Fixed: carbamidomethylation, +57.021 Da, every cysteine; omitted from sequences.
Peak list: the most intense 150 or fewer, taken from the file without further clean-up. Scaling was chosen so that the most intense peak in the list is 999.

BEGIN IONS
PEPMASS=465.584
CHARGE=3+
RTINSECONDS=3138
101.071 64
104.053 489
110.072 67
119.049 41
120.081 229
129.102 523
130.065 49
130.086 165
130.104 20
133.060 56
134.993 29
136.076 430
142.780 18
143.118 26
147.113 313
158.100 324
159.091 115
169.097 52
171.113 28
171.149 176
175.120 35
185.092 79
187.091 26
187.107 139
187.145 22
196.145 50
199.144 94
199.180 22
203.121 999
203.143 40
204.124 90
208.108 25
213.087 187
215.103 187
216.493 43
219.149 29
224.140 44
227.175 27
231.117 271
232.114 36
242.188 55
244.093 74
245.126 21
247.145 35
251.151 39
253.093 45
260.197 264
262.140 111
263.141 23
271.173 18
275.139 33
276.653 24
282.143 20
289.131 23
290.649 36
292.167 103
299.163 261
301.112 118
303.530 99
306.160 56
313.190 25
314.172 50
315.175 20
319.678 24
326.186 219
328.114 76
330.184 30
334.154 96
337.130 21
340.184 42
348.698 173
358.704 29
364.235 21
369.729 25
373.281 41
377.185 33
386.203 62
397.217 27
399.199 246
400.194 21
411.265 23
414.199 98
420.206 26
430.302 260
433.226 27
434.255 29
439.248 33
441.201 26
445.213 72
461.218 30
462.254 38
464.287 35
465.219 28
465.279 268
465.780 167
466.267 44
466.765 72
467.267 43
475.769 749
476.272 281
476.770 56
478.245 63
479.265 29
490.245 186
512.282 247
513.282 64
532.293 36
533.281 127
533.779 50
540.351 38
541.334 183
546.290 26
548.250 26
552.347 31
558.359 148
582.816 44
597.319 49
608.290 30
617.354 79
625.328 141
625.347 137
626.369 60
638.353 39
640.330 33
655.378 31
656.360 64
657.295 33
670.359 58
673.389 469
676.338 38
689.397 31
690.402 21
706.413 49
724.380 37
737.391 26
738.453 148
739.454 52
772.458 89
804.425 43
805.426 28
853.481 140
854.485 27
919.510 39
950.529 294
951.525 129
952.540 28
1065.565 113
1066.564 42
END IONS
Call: MVVDPDLLLHDK - 0.99
Modified residues: none
Calculated mass: 1393.7275 Da
Share of listed intensity explained: 43%
Precursor neutral mass: 1393.730 Da
Stretches of unproven order: M1-V2
Peak assignments:
y(1) 147.113
y(2) 262.140
y(3) 399.199
y(4) 512.282
y(5)^2+ 313.190
y(6) 738.453
y(6)^2+ 369.729
y(7) 853.481
y(8) 950.529
y(8)^2+ 475.769
y(9) 1065.565
y(9)^2+ 533.281
y(10)^2+ 582.816
b(2) 231.117
b(3) 330.184
b(4) 445.213
b(6) 657.295
y(1)-H2O 129.102
y(1)-NH3 130.086
a(2) 203.121
int VVD 314.172
int DPD 328.114
int LLH 364.235
int DPDL 441.201
int LLHD 479.265
int PDLLLH 689.397
Imm-M 104.053
Imm-H 110.072
y(1)-H2O 13C 130.104
a(2) 13C 204.124
y(2) 13C 263.141
int VVD 13C 315.175
y(8)^2+ 13C 476.272
y(8)^2+ 13C2 476.770
y(4) 13C 513.282
y(9)^2+ 13C 533.779
int PDLLLH 13C 690.402
y(6) 13C 739.454
y(7) 13C 854.485
y(8) 13C 951.525
y(9) 13C 1066.564

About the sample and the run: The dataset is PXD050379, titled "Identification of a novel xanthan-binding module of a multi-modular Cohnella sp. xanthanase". Taxonomy: Cohnella sp. Recorded for this sample: strain: 56 VKM B-36720; genome: JAZDQE000000000; material: culture supernatant (secretome); extract: in-gel tryptic digest. Proteins were proteolysed with trypsin. Mass spectrometer: Q Exactive HF. Fragmentation method: HCD.